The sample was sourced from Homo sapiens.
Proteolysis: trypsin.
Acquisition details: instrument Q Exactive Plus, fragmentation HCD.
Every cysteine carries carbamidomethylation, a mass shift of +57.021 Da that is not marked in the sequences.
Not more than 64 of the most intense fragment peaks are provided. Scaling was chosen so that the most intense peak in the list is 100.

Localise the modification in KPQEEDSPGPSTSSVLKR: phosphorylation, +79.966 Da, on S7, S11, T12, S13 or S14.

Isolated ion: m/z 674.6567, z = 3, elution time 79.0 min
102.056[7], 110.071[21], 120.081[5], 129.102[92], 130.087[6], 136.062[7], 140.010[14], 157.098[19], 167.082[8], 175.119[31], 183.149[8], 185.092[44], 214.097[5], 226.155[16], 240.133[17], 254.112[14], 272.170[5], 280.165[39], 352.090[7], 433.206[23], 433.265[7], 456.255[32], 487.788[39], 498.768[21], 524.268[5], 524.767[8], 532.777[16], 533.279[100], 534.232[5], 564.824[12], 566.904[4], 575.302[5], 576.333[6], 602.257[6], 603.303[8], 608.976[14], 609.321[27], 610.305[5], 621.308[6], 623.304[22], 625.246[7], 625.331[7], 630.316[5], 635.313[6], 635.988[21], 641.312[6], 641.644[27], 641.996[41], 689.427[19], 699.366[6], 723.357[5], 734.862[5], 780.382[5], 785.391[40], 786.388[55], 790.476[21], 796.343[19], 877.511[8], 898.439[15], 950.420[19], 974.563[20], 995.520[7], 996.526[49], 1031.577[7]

Checked against y9(2+) at 487.788, y11(2+) at 564.824 and y9 at 974.563: S7 fits, no fit for S11. y9(2+) at 487.788, y7 at 790.476 and y9 at 974.563 can be explained by S7 but not by T12. Looking at y9(2+) at 487.788, y7 at 790.476 and y9 at 974.563, the match is with S7, not with S13. Site = S7; peptide = KPQEEDS(+79.97)PGPSTSSVLKR.

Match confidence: 99%
Peak assignments: [(175.119, "y1"), (689.427, "y6"), (790.476, "y7"), (877.511, "y8"), (974.563, "y9"), (487.788, "y9(2+)"), (1031.577, "y10"), (564.824, "y11(2+)"), (226.155, "b2"), (898.439, "y17-H3PO4(2+)"), (796.343, "b7-H3PO4"), (950.420, "b9-H3PO4"), (641.996, "prec-H3PO4(3+)"), (102.056, "imm(E)")]